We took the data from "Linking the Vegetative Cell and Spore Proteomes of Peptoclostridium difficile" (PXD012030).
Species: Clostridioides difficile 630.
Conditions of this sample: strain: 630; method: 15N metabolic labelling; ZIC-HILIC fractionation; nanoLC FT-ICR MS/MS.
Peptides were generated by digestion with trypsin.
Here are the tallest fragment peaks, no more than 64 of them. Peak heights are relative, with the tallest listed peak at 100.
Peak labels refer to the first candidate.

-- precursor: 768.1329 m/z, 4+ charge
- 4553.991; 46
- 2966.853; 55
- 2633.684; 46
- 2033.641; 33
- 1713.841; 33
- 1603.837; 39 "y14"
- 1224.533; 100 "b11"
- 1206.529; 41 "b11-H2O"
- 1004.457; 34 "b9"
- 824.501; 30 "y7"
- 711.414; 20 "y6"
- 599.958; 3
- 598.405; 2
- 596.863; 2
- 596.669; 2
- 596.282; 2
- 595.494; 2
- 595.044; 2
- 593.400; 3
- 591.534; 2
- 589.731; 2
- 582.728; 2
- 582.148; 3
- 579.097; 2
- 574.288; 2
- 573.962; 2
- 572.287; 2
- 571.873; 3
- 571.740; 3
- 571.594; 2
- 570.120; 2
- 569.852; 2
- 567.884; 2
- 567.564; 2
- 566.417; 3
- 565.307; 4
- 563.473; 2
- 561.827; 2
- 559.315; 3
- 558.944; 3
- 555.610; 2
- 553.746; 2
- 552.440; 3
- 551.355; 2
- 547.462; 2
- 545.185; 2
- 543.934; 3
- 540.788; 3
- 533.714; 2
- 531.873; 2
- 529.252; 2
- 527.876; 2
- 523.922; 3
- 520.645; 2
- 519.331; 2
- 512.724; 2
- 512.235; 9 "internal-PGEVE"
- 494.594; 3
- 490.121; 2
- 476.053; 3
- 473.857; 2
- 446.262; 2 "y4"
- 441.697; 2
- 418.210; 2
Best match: LPGEVESYEYGLEYGTDTLEIHKDAIK
Conf.: low, 60%
Could also be: something unlisted - low, 40%